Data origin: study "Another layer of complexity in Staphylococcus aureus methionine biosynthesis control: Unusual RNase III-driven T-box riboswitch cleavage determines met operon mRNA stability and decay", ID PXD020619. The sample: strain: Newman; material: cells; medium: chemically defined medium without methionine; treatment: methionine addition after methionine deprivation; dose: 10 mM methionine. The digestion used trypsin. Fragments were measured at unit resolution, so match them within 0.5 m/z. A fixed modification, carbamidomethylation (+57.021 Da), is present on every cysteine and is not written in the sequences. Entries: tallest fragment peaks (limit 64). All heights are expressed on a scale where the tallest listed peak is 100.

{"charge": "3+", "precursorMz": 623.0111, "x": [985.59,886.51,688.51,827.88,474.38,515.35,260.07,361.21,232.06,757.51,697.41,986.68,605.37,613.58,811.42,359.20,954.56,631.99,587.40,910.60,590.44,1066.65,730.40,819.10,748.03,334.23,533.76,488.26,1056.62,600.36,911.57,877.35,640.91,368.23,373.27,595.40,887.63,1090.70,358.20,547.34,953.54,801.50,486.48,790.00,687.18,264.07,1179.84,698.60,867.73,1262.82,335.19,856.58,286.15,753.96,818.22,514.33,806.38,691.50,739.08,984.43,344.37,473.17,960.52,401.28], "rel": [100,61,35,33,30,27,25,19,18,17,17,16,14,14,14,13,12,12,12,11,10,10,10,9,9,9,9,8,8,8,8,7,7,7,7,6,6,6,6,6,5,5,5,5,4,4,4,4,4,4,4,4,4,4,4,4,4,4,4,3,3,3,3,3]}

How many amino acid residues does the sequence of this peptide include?
Its length is 16 residues.

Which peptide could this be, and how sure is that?
VIDDYHIPIITITSTR(+10) (99%)

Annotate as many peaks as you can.
- 286.15: y2
- 373.27: y3
- 474.38: y4
- 533.76: b9²⁺
- 587.40: y5
- 590.44: b10²⁺ or y15³⁺
- 640.91: b11²⁺
- 688.51: y6
- 697.41: b12²⁺
- 739.08: b13-H2O²⁺
- 748.03: b13²⁺
- 801.50: y7
- 819.10: y14-H2O²⁺
- 827.88: y14²⁺
- 856.58: b7
- 953.54: b8
- 1066.65: b9
- 1179.84: b10
- 1262.82: b11-H2O

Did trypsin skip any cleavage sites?
No missed cleavages.

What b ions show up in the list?
b7, b8, b9, b10, b11, b12 and b13.

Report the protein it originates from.
Phosphosugar-binding transcriptional regulator RpiR family protein (NWMN_2217, A0A0H3KA41), residues 198 to 213.